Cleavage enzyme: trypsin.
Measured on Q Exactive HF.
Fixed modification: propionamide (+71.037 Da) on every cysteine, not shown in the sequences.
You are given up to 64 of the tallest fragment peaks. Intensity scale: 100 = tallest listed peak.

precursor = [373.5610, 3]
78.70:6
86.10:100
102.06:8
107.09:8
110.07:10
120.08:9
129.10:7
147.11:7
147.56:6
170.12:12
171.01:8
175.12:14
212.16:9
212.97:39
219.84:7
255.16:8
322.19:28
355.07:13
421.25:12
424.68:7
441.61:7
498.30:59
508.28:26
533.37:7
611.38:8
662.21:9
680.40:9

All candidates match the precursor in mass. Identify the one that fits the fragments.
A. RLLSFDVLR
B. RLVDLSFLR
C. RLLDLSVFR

Chosen: C (RLLDLSVFR).

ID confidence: 0.99
Assignments: Imm-L/I at 86.10; Imm-F at 120.08; y1+ at 175.12; y2+ at 322.19; y3+ at 421.25; b4+ at 498.30; y4+ at 508.28; b5+ at 611.38; b6-H2O+ at 680.40